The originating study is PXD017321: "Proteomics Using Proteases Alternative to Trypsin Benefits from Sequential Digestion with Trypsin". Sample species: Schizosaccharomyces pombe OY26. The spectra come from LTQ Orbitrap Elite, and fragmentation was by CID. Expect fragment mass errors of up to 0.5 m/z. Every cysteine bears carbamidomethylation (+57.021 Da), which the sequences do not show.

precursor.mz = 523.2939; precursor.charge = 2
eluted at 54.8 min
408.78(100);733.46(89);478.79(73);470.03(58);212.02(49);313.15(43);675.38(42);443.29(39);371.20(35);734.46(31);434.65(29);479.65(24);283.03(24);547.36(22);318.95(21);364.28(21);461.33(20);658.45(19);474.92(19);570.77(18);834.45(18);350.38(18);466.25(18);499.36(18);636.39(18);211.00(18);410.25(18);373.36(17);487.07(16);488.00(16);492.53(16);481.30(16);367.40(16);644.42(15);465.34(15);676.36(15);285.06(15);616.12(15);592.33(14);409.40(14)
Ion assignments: 371.20 = y4, 499.36 = y5, 636.39 = y6, 318.95 = y6^2, 733.46 = y7, 367.40 = y7^2, 834.45 = y8, 474.92 = y9^2, 212.02 = b2, 313.15 = b3, 410.25 = b4, 547.36 = b5, 675.38 = b6, 443.29 = b8^2, 478.79 = b9^2, 285.06 = a3, 676.36 = b6 iso1, 734.46 = y7 iso1
Candidate: PNTPHKPLAA
Reliability: 99%
Modifications: none; Calculated mass: 1044.5716 Da; Explained intensity: 53%; Backbone bonds with an ion: 8 of 9; Protein: Probable succinate dehydrogenase [ubiquinone] flavoprotein subunit, mitochondrial (sdh1, Q9UTJ7); Species: Schizosaccharomyces pombe; Precursor neutral mass: 1044.573 Da; Order not shown by the fragments: P7-L8